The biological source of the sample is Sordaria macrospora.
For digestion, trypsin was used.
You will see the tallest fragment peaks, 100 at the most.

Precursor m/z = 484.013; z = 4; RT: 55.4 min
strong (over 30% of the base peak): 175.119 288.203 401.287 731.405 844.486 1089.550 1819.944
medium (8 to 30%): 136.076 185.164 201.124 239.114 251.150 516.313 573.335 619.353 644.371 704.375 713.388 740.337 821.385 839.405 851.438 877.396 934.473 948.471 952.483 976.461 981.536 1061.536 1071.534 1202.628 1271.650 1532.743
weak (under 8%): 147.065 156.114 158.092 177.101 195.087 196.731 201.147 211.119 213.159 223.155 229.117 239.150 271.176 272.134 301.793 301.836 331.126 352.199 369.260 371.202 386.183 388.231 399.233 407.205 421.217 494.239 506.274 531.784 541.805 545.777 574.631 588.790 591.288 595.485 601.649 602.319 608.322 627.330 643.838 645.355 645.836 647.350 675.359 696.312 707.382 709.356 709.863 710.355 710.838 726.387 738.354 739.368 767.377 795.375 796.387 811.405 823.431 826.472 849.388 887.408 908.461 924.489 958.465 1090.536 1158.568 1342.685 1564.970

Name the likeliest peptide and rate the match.
LVRDYGFTHLSAGDLLR (0.99)

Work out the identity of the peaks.
136.076: immonium Y
158.092: y1-NH3
175.119: y1
185.164: a2
201.124: int(LS)
201.147: y3^2
211.119: int(TH-CO)
213.159: b2
223.155: int(HL-CO)
229.117: int(DL)
239.114: int(TH)
251.150: int(HL)
271.176: y2-NH3
272.134: int(RD)
288.203: y2
331.126: int(SAGD)
352.199: int(THL)
369.260: b3
371.202: int(VRD)
386.183: int(FTH)
401.287: y3
516.313: y4
541.805: y10^2
573.335: y5
619.353: a5
643.838: y12^2
644.371: y6
647.350: b5
704.375: b6
709.356: b13^2
713.388: y7-H2O
731.405: y7
826.472: y8-H2O
844.486: y8
851.438: b7
924.489: a8
934.473: b8-H2O
952.483: b8
981.536: y9
1071.534: b9-H2O
1089.550: b9
1202.628: b10
1271.650: b11-H2O
1342.685: b12-H2O
1532.743: b14
1819.944: y16

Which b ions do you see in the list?
b2, b3, b5, b6, b7, b8, b9, b10, b13 and b14.